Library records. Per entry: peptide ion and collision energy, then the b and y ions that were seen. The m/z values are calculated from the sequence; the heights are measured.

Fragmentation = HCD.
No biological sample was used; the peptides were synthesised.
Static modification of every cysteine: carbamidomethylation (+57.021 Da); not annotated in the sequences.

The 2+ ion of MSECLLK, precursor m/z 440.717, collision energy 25
mz:147.11 int:70 y1
mz:219.08 int:100 b2
mz:260.20 int:50 y2
mz:373.28 int:20 y3
mz:533.31 int:80 y4
mz:621.24 int:10 b5
mz:662.35 int:280 y5
mz:749.39 int:999 y6

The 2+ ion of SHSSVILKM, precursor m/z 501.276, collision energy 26
mz:150.06 int:120 y1
mz:225.10 int:999 b2
mz:278.15 int:559 y2
mz:312.13 int:140 b3
mz:362.70 int:10 b7++
mz:391.24 int:180 y3
mz:399.16 int:50 b4
mz:426.75 int:110 b8++
mz:457.76 int:220 y8++
mz:498.23 int:340 b5
mz:504.32 int:70 y4
mz:603.39 int:30 y5
mz:611.31 int:809 b6
mz:690.42 int:150 y6
mz:724.40 int:919 b7
mz:777.45 int:749 y7
mz:852.49 int:60 b8

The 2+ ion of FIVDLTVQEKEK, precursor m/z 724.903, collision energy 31
mz:147.11 int:70 y1
mz:261.16 int:999 b2
mz:276.16 int:60 y2
mz:360.23 int:80 b3
mz:404.25 int:120 y3
mz:431.24 int:20 y7++
mz:475.26 int:280 b4
mz:487.78 int:100 y8++
mz:533.29 int:130 y4
mz:545.29 int:120 y9++
mz:588.34 int:20 b5
mz:594.83 int:480 y10++
mz:651.37 int:110 y11++
mz:661.35 int:270 y5
mz:689.39 int:30 b6
mz:760.42 int:280 y6
mz:861.47 int:629 y7
mz:974.55 int:370 y8
mz:1089.58 int:819 y9
mz:1188.65 int:979 y10
mz:1301.73 int:20 y11
mz:1302.69 int:20 b11

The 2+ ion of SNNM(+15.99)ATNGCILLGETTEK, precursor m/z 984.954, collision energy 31
mz:147.11 int:44 y1
mz:202.08 int:200 b2
mz:276.16 int:89 y2
mz:316.13 int:222 b3
mz:377.20 int:155 y3
mz:463.16 int:200 b4
mz:478.25 int:422 y4
mz:534.20 int:89 b5
mz:607.29 int:111 y5
mz:664.31 int:999 y6
mz:777.40 int:488 y7
mz:890.48 int:533 y8
mz:1003.57 int:178 y9
mz:1163.60 int:89 y10
mz:1220.62 int:377 y11
mz:1334.66 int:222 y12
mz:1435.71 int:200 y13
mz:1506.75 int:111 y14

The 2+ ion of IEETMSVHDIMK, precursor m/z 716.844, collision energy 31
mz:147.11 int:360 y1
mz:243.13 int:999 b2
mz:278.15 int:270 y2
mz:372.18 int:210 b3
mz:391.24 int:160 y3
mz:473.22 int:110 b4
mz:506.26 int:260 y4
mz:531.26 int:70 y9++
mz:643.32 int:539 y5
mz:660.30 int:170 y11++
mz:742.39 int:240 y6
mz:829.42 int:679 y7
mz:960.46 int:500 y8
mz:1042.45 int:140 b9
mz:1061.51 int:539 y9
mz:1155.54 int:70 b10
mz:1190.55 int:739 y10
mz:1319.60 int:230 y11

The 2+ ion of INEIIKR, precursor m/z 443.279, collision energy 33
mz:175.12 int:440 y1
mz:228.13 int:250 b2
mz:265.19 int:20 y4++
mz:303.21 int:140 y2
mz:329.72 int:40 y5++
mz:357.18 int:200 b3
mz:386.74 int:260 y6++
mz:416.30 int:410 y3
mz:470.26 int:30 b4
mz:529.38 int:539 y4
mz:658.42 int:699 y5
mz:711.44 int:10 b6
mz:772.47 int:999 y6

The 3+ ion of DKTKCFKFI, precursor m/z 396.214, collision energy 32
mz:132.10 int:999 y1
mz:244.13 int:559 b2
mz:279.17 int:490 y2
mz:317.15 int:50 b5++
mz:345.18 int:350 b3
mz:357.69 int:60 y5++
mz:390.69 int:20 b6++
mz:407.27 int:280 y3
mz:421.73 int:140 y6++
mz:454.74 int:470 b7++
mz:472.26 int:370 y7++
mz:473.27 int:160 b4
mz:528.27 int:330 b8++
mz:536.30 int:80 y8++
mz:554.33 int:120 y4
mz:633.30 int:60 b5
mz:714.36 int:210 y5
mz:780.37 int:150 b6
mz:842.46 int:50 y6
mz:908.47 int:60 b7
mz:943.51 int:20 y7

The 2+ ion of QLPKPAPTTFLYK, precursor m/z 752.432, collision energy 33
mz:147.11 int:769 y1
mz:242.15 int:400 b2
mz:310.18 int:310 y2
mz:339.20 int:230 b3
mz:423.26 int:170 y3
mz:435.24 int:70 y7++
mz:519.29 int:110 y9++
mz:541.31 int:20 b10++
mz:564.35 int:40 b5
mz:570.33 int:140 y4
mz:583.33 int:80 y10++
mz:631.86 int:120 y11++
mz:671.38 int:220 y5
mz:688.40 int:40 y12++
mz:732.44 int:40 b7
mz:772.42 int:120 y6
mz:833.49 int:10 b8
mz:869.48 int:360 y7
mz:934.54 int:40 b9
mz:940.51 int:140 y8
mz:1037.57 int:999 y9
mz:1081.60 int:40 b10
mz:1165.66 int:150 y10
mz:1194.69 int:20 b11
mz:1262.71 int:410 y11

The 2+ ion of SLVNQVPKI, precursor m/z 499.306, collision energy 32
mz:132.10 int:30 y1
mz:201.12 int:539 b2
mz:260.20 int:140 y2
mz:300.19 int:50 b3
mz:357.25 int:999 y3
mz:399.25 int:20 y7++
mz:414.23 int:30 b4
mz:456.32 int:120 y4
mz:542.29 int:30 b5
mz:584.38 int:60 y5
mz:641.36 int:20 b6
mz:698.42 int:310 y6
mz:797.49 int:410 y7